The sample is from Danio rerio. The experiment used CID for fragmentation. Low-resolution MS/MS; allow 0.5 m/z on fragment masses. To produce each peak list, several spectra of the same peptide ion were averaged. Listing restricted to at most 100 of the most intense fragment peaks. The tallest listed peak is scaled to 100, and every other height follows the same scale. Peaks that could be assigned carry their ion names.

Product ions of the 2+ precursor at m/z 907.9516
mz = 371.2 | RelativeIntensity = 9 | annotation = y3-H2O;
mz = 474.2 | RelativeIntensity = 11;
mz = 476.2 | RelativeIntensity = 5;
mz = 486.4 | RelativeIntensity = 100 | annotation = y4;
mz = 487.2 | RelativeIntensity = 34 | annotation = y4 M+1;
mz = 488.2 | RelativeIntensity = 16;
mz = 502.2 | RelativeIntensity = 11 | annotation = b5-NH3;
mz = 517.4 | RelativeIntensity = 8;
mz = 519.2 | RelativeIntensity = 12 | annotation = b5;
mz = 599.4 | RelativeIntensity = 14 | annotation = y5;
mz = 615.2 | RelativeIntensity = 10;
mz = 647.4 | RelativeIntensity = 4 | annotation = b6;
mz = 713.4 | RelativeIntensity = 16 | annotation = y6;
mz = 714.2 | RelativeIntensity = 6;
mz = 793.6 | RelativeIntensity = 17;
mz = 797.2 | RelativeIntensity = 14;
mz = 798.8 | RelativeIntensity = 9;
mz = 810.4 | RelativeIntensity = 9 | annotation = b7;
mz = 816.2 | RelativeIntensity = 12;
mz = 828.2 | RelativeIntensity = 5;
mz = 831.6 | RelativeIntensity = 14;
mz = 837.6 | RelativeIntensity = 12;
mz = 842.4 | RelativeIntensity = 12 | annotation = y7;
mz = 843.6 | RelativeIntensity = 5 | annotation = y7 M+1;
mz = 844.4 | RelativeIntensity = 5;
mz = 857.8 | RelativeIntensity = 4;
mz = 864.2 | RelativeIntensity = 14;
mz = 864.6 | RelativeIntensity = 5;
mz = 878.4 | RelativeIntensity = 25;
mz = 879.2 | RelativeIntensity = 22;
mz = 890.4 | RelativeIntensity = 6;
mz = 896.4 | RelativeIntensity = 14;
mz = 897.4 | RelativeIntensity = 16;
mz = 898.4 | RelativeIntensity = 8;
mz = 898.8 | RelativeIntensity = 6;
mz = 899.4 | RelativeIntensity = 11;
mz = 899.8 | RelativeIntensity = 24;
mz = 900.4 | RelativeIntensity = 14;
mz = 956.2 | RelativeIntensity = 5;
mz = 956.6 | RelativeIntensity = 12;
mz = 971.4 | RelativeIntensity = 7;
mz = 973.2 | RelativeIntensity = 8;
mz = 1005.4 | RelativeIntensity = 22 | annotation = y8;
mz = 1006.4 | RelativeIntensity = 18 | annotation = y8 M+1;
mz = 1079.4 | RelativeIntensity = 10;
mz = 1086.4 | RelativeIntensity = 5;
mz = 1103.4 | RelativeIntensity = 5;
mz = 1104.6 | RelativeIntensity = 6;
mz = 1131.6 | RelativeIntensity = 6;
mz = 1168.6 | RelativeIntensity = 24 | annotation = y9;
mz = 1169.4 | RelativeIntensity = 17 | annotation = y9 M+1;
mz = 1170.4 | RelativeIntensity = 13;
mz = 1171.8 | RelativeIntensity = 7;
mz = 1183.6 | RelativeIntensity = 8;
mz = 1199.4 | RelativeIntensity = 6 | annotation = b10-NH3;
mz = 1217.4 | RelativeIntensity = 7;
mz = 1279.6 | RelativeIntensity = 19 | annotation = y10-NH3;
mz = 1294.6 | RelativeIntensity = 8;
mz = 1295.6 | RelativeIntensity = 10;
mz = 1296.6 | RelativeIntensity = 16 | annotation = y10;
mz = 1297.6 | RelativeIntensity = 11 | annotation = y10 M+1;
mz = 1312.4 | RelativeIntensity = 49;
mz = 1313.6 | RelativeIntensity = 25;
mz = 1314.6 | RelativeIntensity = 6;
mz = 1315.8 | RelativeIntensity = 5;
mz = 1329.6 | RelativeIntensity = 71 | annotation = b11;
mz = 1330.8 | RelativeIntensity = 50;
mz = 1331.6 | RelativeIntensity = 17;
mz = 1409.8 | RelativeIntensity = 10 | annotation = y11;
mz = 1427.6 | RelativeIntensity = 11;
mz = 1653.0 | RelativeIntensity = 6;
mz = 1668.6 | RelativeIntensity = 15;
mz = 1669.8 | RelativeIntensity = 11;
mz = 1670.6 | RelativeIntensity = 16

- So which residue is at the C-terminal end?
  The residue is lysine (K).

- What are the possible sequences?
  GYNALQYYENLPELK
Certainty: firm

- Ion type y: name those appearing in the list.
  y4, y5, y6, y7, y8, y9, y10 and y11.